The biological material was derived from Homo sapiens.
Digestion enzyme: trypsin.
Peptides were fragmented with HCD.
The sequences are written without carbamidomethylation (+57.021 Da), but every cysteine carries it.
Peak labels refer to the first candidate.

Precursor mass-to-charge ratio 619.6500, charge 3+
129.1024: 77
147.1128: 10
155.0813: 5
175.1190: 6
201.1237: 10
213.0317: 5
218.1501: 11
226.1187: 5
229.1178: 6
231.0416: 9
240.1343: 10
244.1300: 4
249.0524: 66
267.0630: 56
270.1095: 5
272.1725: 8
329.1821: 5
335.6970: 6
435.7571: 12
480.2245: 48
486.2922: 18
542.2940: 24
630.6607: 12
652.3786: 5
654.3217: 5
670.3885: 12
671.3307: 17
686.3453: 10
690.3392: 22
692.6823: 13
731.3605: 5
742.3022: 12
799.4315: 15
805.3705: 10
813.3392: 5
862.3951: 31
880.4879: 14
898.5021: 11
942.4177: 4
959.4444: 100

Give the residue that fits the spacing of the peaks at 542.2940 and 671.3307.
With a residue mass of 129.0426, glutamate (E) matches the gap of 129.0367.

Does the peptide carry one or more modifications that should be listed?
No.

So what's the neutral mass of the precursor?
(m/z − 1.00728) × 3 = 1855.928 Da.

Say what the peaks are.
m/z 129.1024: y1-H2O
m/z 147.1128: y1
m/z 155.0813: int(PG)
m/z 201.1237: a2
m/z 218.1501: y2
m/z 229.1178: b2
m/z 244.1300: int(DK)
m/z 270.1095: int(PGD)
m/z 329.1821: y3-H2O
m/z 480.2245: y9²⁺
m/z 542.2940: b5
m/z 671.3307: b6
m/z 690.3392: y6
m/z 799.4315: b7
m/z 805.3705: y7
m/z 862.3951: y8
m/z 880.4879: b8-H2O
m/z 898.5021: b8
m/z 942.4177: y9-NH3
m/z 959.4444: y9

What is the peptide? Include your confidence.
1. LDKGQEKVPGDSQQEAK | high

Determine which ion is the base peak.
You are looking at y9 at m/z 959.4444, which corresponds to the last 9 residues (PGDSQQEAK), charge 1+.

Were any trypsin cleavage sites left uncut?
n = 2; after K3 and K7.

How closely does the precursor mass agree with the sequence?
That is an error of +0.3 ppm, since the calculated m/z is 619.6498.

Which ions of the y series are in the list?
y1, y2, y6, y7, y8 and y9.